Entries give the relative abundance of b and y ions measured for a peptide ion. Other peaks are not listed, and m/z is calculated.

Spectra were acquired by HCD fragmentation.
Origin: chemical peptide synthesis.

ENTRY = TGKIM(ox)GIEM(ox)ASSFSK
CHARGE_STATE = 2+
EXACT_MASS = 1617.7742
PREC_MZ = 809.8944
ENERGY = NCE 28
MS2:
1219.533 ... 1000 <y11>; 400.255 ... 869 <b4>; 1072.498 ... 593 <y10>
547.291 ... 538 <b5>; 287.171 ... 530 <b3>; 902.392 ... 405 <y8>
468.245 ... 378 <y4>; 234.145 ... 335 <y2>; 730.860 ... 326 <y13^2>
717.396 ... 320 <b7>; 1332.617 ... 317 <y12>; 555.277 ... 249 <y5>

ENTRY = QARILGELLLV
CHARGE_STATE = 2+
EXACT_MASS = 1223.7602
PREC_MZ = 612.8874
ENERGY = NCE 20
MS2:
497.806 ... 1000 <b9^2>; 554.348 ... 566 <b10^2>; 994.604 ... 532 <b9>
441.264 ... 342 <b8^2>; 231.170 ... 331 <y2>; 881.520 ... 206 <b8>
768.436 ... 53 <b7>; 344.254 ... 33 <y3>; 582.372 ... 25 <b5>
1107.688 ... 22 <b10>; 457.338 ... 18 <y4>; 469.288 ... 13 <b4>
384.722 ... 13 <b7^2>; 118.086 ... 10 <y1>; 643.403 ... 8 <y6>
639.394 ... 8 <b6>; 356.204 ... 6 <b3>; 756.487 ... 5 <y7>
869.571 ... 3 <y8>; 586.381 ... 2 <y5>; 200.103 ... 2 <b2>

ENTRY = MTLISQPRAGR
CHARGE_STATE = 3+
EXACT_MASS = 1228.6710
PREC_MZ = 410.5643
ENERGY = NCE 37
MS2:
442.757 ... 1000 <y8^2>; 499.299 ... 903 <y9^2>; 386.215 ... 715 <y7^2>
549.823 ... 548 <y10^2>; 175.119 ... 263 <y1>; 278.669 ... 196 <y5^2>
771.407 ... 185 <b7>; 771.422 ... 185 <y7>; 556.331 ... 164 <y5>
233.095 ... 143 <b2>; 303.178 ... 136 <y3>; 342.699 ... 62 <y6^2>
232.140 ... 53 <y2>; 884.506 ... 53 <y8>; 684.390 ... 36 <y6>
346.180 ... 12 <b3>; 459.279 ... 11 <y4>

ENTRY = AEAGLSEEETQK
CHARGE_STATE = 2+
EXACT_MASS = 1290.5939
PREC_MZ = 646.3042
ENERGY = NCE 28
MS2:
850.379 ... 1000 <y7>; 201.087 ... 767 <b2>; 1020.484 ... 411 <y9>
1091.521 ... 399 <y10>; 763.347 ... 255 <y6>; 329.146 ... 241 <b4>
147.113 ... 229 <y1>; 272.124 ... 224 <b3>; 546.264 ... 174 <y10^2>
963.463 ... 169 <y8>; 634.304 ... 156 <y5>; 376.219 ... 126 <y3>
442.230 ... 116 <b5>; 505.262 ... 89 <y4>; 482.235 ... 57 <y8^2>
275.171 ... 45 <y2>; 382.177 ... 41 <y6^2>; 916.389 ... 41 <b9>
529.262 ... 35 <b6>; 510.746 ... 27 <y9^2>

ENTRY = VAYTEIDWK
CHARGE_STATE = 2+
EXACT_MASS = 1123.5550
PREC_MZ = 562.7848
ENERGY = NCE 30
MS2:
954.457 ... 1000 <y7>; 791.393 ... 649 <y6>; 333.192 ... 553 <y2>
171.113 ... 551 <b2>; 1025.494 ... 477 <y8>; 690.346 ... 339 <y5>
448.219 ... 221 <y3>; 561.303 ... 182 <y4>; 477.732 ... 80 <y7^2>
147.113 ... 63 <y1>; 435.224 ... 25 <b4>; 564.266 ... 17 <b5>
396.200 ... 9 <y6^2>

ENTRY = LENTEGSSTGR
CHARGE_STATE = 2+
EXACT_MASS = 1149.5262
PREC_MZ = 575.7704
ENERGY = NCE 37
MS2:
564.274 ... 1000 <y6>; 908.407 ... 980 <y9>; 693.316 ... 653 <y7>
243.134 ... 455 <b2>; 794.364 ... 426 <y8>; 175.119 ... 192 <y1>
1037.449 ... 177 <y10>; 420.220 ... 157 <y4>; 507.252 ... 141 <y5>
333.188 ... 67 <y3>; 357.177 ... 50 <b3>

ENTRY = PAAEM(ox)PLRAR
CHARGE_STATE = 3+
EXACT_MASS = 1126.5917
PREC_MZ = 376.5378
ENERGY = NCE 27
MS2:
515.777 ... 1000 <y9^2>; 480.258 ... 581 <y8^2>; 169.097 ... 141 <b2>
380.218 ... 81 <y6^2>; 444.740 ... 61 <y7^2>; 175.119 ... 51 <y1>
306.701 ... 47 <y5^2>; 240.134 ... 29 <b3>; 612.394 ... 29 <y5>
369.177 ... 26 <b4>; 246.156 ... 19 <y2>; 402.257 ... 4 <y3>
888.472 ... 2 <y7>

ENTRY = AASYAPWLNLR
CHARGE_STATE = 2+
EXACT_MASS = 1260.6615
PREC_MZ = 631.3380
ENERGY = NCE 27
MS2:
798.462 ... 1000 <y6>; 399.735 ... 282 <y6^2>; 869.499 ... 271 <y7>
393.177 ... 143 <b4>; 464.214 ... 127 <b5>; 175.119 ... 122 <y1>
230.114 ... 93 <b3>; 1032.562 ... 78 <y8>; 435.253 ... 76 <y7^2>
143.081 ... 75 <b2>; 1119.595 ... 60 <y9>; 402.246 ... 39 <y3>
701.409 ... 36 <y5>; 515.330 ... 23 <y4>